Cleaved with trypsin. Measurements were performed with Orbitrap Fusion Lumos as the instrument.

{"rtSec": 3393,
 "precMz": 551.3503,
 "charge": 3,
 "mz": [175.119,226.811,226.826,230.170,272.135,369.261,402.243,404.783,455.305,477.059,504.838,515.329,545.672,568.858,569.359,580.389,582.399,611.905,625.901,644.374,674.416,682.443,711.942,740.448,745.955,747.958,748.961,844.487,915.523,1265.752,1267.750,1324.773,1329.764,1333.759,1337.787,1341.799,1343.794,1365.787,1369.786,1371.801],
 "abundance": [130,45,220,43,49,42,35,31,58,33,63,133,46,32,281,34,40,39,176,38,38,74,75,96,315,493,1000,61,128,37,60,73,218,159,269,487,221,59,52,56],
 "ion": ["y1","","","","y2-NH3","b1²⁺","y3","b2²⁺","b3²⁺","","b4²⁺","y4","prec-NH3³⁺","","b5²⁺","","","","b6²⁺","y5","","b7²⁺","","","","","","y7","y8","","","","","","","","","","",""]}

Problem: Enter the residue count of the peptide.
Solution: Length: 9 residues.

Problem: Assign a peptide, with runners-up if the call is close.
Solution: (+304.21)-K(+304.21)ATVELLNR - 0.99

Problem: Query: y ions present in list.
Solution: y1, y3, y4, y5, y7 and y8.

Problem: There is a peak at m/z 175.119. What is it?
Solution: The signal at m/z 175.119 is annotated y1: the last residue (R), charge 1+.

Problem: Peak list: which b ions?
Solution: b1, b2, b3, b4, b5, b6 and b7.